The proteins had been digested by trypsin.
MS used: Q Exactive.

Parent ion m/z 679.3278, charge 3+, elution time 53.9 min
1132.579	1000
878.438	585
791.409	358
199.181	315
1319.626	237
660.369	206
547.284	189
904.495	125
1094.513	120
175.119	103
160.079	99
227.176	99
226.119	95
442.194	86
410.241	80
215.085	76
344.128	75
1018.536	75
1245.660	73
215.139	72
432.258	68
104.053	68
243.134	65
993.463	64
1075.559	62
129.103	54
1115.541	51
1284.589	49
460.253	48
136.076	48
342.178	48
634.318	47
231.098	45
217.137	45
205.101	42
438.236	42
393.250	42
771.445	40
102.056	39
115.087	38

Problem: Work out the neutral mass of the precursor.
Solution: (m/z − 1.00728) × 3 = 2034.962 Da.

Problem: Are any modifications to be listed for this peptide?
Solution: No modification to report.

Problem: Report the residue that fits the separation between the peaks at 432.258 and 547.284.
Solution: The residue matching the gap of 115.026 is aspartate (D), residue mass 115.027.

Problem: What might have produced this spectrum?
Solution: MTEIELPQTDPFSDKER
Estimated confidence: very high

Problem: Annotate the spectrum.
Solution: 102.06 = Imm-E, 104.05 = Imm-M, 175.12 = y(1)+, 205.10 = a(2)+, 215.09 = b(2)-H2O+, 344.13 = b(3)-H2O+, 432.26 = y(3)+, 442.19 = int PQTD, 547.28 = y(4)+, 634.32 = y(5)+, 878.44 = y(7)+, 993.46 = y(8)+, 1094.51 = y(9)+, 1319.63 = y(11)+

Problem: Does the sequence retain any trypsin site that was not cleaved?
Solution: 1 missed, following K15.

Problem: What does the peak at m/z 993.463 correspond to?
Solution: The signal at m/z 993.463 is annotated y(8)+: the last 8 residues (DPFSDKER), charge 1+.

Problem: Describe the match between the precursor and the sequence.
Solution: Using the theoretical m/z of 679.3262, one obtains an error of +2.3 ppm.

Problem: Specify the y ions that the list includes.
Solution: y1, y3, y4, y5, y7, y8, y9 and y11.